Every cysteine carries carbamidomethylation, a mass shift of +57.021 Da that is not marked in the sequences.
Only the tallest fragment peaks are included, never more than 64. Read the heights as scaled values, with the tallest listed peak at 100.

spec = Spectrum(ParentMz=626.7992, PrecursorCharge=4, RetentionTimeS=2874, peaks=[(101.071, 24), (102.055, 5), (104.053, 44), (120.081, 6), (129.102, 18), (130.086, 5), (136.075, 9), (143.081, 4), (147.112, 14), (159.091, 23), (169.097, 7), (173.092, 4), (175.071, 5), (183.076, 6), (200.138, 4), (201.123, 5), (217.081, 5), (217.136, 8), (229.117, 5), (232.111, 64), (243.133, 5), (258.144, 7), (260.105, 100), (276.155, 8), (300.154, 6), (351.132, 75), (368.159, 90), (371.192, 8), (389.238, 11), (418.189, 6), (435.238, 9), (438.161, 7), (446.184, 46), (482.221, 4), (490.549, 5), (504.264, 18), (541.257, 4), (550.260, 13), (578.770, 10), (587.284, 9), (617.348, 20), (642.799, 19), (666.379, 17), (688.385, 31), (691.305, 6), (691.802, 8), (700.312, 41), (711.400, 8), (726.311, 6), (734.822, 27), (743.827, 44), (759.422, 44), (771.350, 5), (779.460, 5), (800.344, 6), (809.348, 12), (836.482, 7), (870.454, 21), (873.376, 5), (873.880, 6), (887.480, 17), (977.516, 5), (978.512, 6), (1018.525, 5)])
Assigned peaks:
147.112  y1
276.155  y2
389.238  y3
504.264  y4
617.348  y5
688.385  y6
759.422  y7
887.480  y8
1018.525  y9
550.260  b9 2+
578.770  b10 2+
642.799  b11 2+
700.312  b12 2+
743.827  b13 2+
809.348  b14 2+
873.376  b15 2+
129.102  y1-H2O
130.086  y1-NH3
258.144  y2-H2O
870.454  y8-NH3
435.238  y8-H2O 2+
169.097  b3-H2O 2+
541.257  b9-H2O 2+
691.305  b12-H2O 2+
691.802  b12-NH3 2+
734.822  b13-H2O 2+
800.344  b14-H2O 2+
143.081  int(AA)
201.123  int(LD-CO)
229.117  int(LD)
232.111  int(MQ-CO)
243.133  int(LE)
260.105  int(MQ)
300.154  int(ALD)
371.192  int(AALD)
101.071  Q immonium
102.055  E immonium
104.053  M immonium
159.091  W immonium
873.880  b15 2+ iso1
Likeliest peptide: KPERDEWGTGQDSMQAALDLEK, confident, 99%
Molecular formula: C105H166N30O39S
Theoretical neutral mass: 2503.1649 Da
Precursor mass error: +1.1 ppm
Bonds covered: 13 of 21
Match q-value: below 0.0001
Order not shown by the fragments: K1-T9

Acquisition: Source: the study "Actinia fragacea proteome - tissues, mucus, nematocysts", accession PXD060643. Source species: Actinia fragacea. Sample details: material: nematocysts; extract: SDT buffer protein extract, trypsin digest. Proteins were proteolysed with trypsin. Instrument = Q Exactive HF.